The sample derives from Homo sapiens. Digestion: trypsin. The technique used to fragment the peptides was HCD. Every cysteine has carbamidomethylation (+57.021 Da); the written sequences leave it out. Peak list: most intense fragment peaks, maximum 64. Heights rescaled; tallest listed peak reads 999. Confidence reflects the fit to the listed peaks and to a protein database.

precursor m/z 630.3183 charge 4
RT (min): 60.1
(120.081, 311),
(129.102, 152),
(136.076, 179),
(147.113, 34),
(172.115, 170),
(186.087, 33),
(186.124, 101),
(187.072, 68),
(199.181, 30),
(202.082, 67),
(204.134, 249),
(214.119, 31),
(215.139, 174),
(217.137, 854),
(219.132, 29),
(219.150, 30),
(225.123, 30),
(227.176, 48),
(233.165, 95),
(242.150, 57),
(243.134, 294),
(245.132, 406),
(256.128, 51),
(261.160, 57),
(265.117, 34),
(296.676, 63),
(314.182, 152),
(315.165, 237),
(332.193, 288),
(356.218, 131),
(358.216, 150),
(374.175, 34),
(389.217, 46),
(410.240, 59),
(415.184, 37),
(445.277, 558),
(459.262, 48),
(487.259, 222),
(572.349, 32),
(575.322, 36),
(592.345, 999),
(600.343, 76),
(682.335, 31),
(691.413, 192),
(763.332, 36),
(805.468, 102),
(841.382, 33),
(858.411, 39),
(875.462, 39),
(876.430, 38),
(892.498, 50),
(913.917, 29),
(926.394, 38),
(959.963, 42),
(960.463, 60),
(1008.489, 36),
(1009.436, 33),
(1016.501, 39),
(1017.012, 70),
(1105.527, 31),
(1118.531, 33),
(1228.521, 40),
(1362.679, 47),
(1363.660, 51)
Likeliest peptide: MILELGEDGFKEYTSNVFLQGK (confidence 99%)
Theoretical neutral mass: 2517.2461 Da
Matched intensity: 87%
Bonds covered: 11 of 21
Stretches of unproven order: M1-I2, G6-F10, K11-N16
Peak labels:
147.113 → y1 +K
204.134 → y2 +G
332.193 → y3 +Q
445.277 → y4 +L
592.345 → y5 +F
296.676 → y5²⁺
691.413 → y6 +V
959.963 → y17²⁺
1016.501 → y18²⁺ +L
245.132 → b2 +MI
358.216 → b3 +L
487.259 → b4 +E
600.343 → b5 +L
1105.527 → b10
129.102 → y1-H2O
186.124 → y2-H2O
314.182 → y3-H2O
315.165 → y3-NH3
575.322 → y5-NH3
875.462 → y8-NH3
858.411 → y15-NH3²⁺
217.137 → a2
459.262 → a4
572.349 → a5
186.087 → QG internal
187.072 → GE internal
199.181 → IL-CO internal
202.082 → SN internal
214.119 → NV internal
215.139 → LE-CO internal
225.123 → LE-H2O internal
227.176 → IL internal
233.165 → FL-CO internal
242.150 → LQ internal
243.134 → LE internal
261.160 → FL internal
265.117 → YT internal
356.218 → ILE internal
389.217 → FLQ internal
415.184 → LGED internal
120.081 → imm. F
136.076 → imm. Y
960.463 → y17²⁺ 13C